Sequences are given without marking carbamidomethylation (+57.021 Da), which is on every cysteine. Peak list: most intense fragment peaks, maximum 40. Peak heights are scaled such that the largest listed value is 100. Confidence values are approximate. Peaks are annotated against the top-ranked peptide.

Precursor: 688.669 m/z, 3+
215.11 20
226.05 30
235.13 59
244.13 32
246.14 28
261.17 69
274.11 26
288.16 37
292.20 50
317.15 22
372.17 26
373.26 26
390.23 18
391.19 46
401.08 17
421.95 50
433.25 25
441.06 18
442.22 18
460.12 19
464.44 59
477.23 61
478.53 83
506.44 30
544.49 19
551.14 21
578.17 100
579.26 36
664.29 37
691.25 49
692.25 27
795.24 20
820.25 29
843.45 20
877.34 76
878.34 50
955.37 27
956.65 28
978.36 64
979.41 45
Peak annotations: 261.17 y(2); 390.23 y(3); 477.23 y(4); 578.17 y(5); 691.25 y(6); 820.25 y(7); 877.34 y(8); 978.36 y(9); 421.95 b(7)^2; 955.37 b(8); 460.12 y(4)-NH3; 274.11 b(2)-H2O; 664.29 b(6)-H2O; 292.20 b(5)^2 or b(2); 372.17 b(3)-NH3 or y(3)-H2O; 579.26 y(5) M+1; 692.25 y(6) M+1; 878.34 y(8) M+1; 979.41 y(9) M+1
Top candidate: YKPHGVCLMTGEITSENK (99%)
Explained intensity: 57%; Bonds covered: 10 of 17; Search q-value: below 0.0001; Protein: Putative transition state regulator Abh (abh, P39758); Organism: Bacillus subtilis; Neutral mass: 2062.985 Da; Order not fixed by the main ion series: Y1-C7, N17-K18

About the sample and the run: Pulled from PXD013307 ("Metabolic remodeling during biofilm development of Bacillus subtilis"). Material from Bacillus subtilis subsp. subtilis NCIB 3610 = ATCC 6051 = DSM 10 was analysed. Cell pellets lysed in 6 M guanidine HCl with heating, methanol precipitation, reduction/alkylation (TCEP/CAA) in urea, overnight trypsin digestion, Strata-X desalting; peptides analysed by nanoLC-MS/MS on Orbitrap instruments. Sample details: strain: NCIB 3610; material: pellicle biofilm cells; time: 28 h. Digestion enzyme: trypsin. Fragmentation type: HCD. Fragments were measured at unit resolution, so match them within 0.5 m/z.